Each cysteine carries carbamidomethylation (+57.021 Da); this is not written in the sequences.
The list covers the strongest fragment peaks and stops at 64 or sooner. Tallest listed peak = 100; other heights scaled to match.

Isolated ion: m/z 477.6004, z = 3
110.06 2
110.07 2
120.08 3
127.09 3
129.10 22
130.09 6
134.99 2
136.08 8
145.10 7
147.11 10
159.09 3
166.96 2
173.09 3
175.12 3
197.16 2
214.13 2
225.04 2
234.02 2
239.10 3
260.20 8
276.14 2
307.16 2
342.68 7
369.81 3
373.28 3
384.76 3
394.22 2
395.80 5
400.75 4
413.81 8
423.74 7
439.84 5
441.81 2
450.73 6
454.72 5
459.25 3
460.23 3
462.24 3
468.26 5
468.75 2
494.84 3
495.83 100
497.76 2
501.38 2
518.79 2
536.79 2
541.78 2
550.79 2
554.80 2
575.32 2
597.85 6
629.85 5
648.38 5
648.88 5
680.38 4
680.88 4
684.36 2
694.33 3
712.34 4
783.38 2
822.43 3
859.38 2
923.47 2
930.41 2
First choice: ATGRYYAM[Oxidation]KILK (0.99)
Formula: C65H107N17O17S; Precursor mass error: +2.9 ppm; Matched intensity: 28%; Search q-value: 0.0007; Taxon: Homo sapiens; Measured neutral mass: 1429.779 Da; Residues whose order the peaks leave open: G3-Y6
Identified fragments: 129.10 -> y1-H2O, 147.11 -> y1, 260.20 -> y2, 136.08 -> imm Y, 145.10 -> a2, 130.09 -> y1-NH3, 597.85 -> y10-CH4SO++, 629.85 -> y10++, 712.34 -> b6, 680.88 -> y11++ isotope, 680.38 -> y11++, 373.28 -> y3, 173.09 -> b2, 694.33 -> b6-H2O, 930.41 -> b8, 783.38 -> b7

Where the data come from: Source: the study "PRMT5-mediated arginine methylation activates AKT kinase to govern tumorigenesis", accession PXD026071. The sample was taken from Homo sapiens. Conditions of this sample: strain: HEK293T; material: cells; genotype: HA-AKT1 overexpression; time: 48 h post transfection; extract: HA immunoprecipitation, AKT1 gel band. Cleavage enzyme: trypsin. The instrument in this experiment was Orbitrap Fusion Lumos; ions were fragmented by HCD.